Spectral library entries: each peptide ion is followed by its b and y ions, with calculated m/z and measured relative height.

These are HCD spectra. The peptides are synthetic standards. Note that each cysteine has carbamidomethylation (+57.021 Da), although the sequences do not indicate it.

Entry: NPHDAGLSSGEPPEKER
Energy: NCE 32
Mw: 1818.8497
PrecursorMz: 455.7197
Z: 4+
mass_to_charge: [175.119, 212.103, 232.598, 268.117, 296.627, 304.162, 329.680, 343.505, 349.162, 353.169, 372.516, 378.206, 396.685, 432.257, 464.189, 471.238, 514.754, 535.226, 558.270, 561.299, 592.247, 658.352, 705.331, 755.405, 884.447, 941.469]
y: [5, 1, 1, 1, 1, 2, 10, 2, 2, 2, 1, 100, 1, 5, 2, 13, 21, 1, 19, 4, 25, 26, 7, 47, 1, 4]
ion: ["y1", "b2", "b4^2", "b5^2", "b6^2", "y2", "y5^2", "y9^3", "b3", "b7^2", "y10^3", "y6^2", "b8^2", "y3", "b4", "y8^2", "y9^2", "b5", "y10^2", "y4", "b6", "y5", "b7", "y6", "y7", "y8"]

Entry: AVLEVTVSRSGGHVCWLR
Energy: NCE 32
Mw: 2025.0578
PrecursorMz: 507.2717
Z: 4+
mass_to_charge: [171.113, 175.119, 435.724, 474.282, 505.593, 538.616, 581.630, 614.312, 619.325, 634.313, 657.828, 707.362, 733.381, 757.886, 807.420, 871.941]
y: [31, 11, 2, 2, 18, 42, 16, 2, 31, 17, 21, 33, 14, 100, 91, 38]
ion: ["b2", "y1", "y6^2", "y3", "y13^3", "y14^3", "y15^3", "y10^2", "y16^3", "y4", "y11^2", "y12^2", "y5", "y13^2", "y14^2", "y15^2"]

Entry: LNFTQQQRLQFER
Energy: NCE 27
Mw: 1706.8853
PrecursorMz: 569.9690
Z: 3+
mass_to_charge: [175.119, 228.134, 375.203, 424.741, 451.230, 476.250, 488.770, 508.767, 552.799, 579.289, 616.828, 667.352, 692.373, 732.367, 740.886, 797.908]
y: [3, 23, 3, 4, 1, 1, 5, 1, 13, 2, 27, 47, 1, 6, 100, 47]
ion: ["y1", "b2", "b3", "y6^2", "y3", "b4", "y7^2", "b8^2", "y8^2", "y4", "y9^2", "y10^2", "y5", "b6", "y11^2", "y12^2"]

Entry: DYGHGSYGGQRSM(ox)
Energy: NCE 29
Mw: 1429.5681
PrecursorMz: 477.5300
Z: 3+
mass_to_charge: [166.053, 237.093, 253.085, 269.126, 279.098, 297.637, 326.148, 390.651, 409.186, 419.162, 537.245, 576.746, 594.266, 617.231, 651.288, 780.295]
y: [64, 10, 27, 13, 16, 29, 23, 11, 52, 26, 42, 68, 85, 43, 100, 18]
ion: ["y1", "b4^2", "y2", "y4^2", "b2", "y5^2", "y6^2", "b7^2", "y3", "b8^2", "y4", "y11^2", "y5", "b6", "y6", "b7"]

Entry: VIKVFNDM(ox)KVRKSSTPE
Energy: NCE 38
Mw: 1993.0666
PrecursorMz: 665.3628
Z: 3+
mass_to_charge: [148.060, 213.160, 245.113, 341.255, 346.161, 440.323, 516.296, 589.814, 647.327, 648.320, 704.348, 777.883, 804.421, 827.417, 891.464, 903.489, 1031.584, 1178.620, 1293.647, 1407.690]
y: [11, 7, 100, 5, 5, 9, 1, 4, 2, 2, 4, 11, 5, 7, 7, 3, 3, 1, 2, 1]
ion: ["y1", "b2", "y2", "b3", "y3", "b4", "y9^2", "y10^2", "y11^2", "y6", "y12^2", "y13^2", "y7", "y14^2", "y15^2", "y8", "y9", "y10", "y11", "y12"]